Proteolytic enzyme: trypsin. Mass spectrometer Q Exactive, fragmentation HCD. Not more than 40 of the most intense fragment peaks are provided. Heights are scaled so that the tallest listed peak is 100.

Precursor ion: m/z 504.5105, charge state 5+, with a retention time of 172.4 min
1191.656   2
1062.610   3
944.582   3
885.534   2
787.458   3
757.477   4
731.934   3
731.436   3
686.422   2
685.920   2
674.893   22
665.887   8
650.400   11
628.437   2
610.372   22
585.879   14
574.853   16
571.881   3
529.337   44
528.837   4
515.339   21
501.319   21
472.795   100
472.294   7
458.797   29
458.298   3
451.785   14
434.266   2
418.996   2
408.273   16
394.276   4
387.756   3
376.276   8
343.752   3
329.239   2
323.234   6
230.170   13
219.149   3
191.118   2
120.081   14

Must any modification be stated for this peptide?
Yes, it bears a TMT 6/10/11-plex tag on the N-terminus, a TMT 6/10/11-plex tag on K2 and a TMT 6/10/11-plex tag on K15.

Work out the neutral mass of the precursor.
2517.516 Da; that is (m/z − 1.00728) times 5.

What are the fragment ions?
120.081 is imm F, 230.170 is cleaved tag, 323.234 is y3(2+), 329.239 is b1, 343.752 is b2(2+), 376.276 is y1, 387.756 is y4(2+), 408.273 is b3(2+), 451.785 is y5(2+), 472.795 is b4(2+), 501.319 is y6(2+), 529.337 is b5(2+), 574.853 is y7(2+), 585.879 is b6(2+), 610.372 is y8(2+), 628.437 is y3-17, 650.400 is b7(2+), 665.887 is y9-18(2+), 674.893 is y9(2+), 685.920 is b8(2+), 686.422 is b8(2+) 13C, 731.436 is y10(2+), 731.934 is y10(2+) 13C, 757.477 is y4-17, 885.534 is y5-17, 944.582 is b4

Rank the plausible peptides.
[TMT6plex]-VK[TMT6plex]EEIIEAFVQELRK[TMT6plex], high, 99%

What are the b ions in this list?
b1, b2, b3, b4, b5, b6, b7 and b8.

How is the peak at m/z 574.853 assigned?
The peak at m/z 574.853 is assigned to y7(2+), which represents the last 7 residues (FVQELRK), charge 2+.

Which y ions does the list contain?
y1, y3, y4, y5, y6, y7, y8, y9 and y10.

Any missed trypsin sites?
Yes: after K2 and R14 (2 in all).